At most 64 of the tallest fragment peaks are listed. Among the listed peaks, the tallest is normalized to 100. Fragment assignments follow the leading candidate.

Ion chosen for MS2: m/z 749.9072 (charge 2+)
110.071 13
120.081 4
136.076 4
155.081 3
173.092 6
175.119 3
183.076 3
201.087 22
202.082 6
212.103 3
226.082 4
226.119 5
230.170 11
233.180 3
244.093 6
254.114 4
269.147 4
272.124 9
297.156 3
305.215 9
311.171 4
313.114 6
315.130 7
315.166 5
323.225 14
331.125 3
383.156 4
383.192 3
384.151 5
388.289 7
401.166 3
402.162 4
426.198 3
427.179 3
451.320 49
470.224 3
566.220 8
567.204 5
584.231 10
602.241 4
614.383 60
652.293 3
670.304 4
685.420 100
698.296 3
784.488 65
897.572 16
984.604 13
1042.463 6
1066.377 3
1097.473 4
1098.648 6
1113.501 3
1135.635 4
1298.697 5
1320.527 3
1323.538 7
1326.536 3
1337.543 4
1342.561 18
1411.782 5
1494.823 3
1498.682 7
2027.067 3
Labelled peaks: y1 +K(tmtpro) at 451.320, y2 +Y at 614.383, y3 +A at 685.420, y4 +V at 784.488, y5 +L at 897.572, y6 +S at 984.604, y7 +N at 1098.648, b2 +EA at 201.087, b3 +A at 272.124, b4 +E at 401.166, b6 +NS at 602.241, b2-H2O at 183.076, b3-H2O at 254.114, b4-H2O at 383.156, b6-H2O at 584.231, b7-NH3 at 698.296, a2 at 173.092, NS internal at 202.082, EN-H2O internal at 226.082, EN internal at 244.093, NSL-H2O internal at 297.156, ENS-H2O internal at 313.114, AEN internal at 315.130, NSL internal at 315.166, ENS internal at 331.125, AENS internal at 402.162, Imm-Y at 136.076, tag ion at 305.215
Rank 1: EAAENSLVAYK(tmtpro), 0.99
Chemical formula: C60[13C]7H108N14[15N]2O22; Theoretical neutral mass: 1497.8000 Da; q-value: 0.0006; Protein match: 14-3-3 protein epsilon (Ywhae, P62260); Residues: 143-153; Species: Rattus norvegicus; Neutral mass: 1497.800 Da

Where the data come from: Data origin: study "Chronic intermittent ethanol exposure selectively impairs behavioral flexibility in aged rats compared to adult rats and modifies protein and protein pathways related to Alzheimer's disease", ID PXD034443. organism=Rattus norvegicus. Recorded for this sample: material: hippocampus; time: young adult (8 weeks old at start); tmt mix: ethanol gavage and water gavage rats; fraction: 13. The proteins underwent trypsin digestion. Run on Q Exactive HF.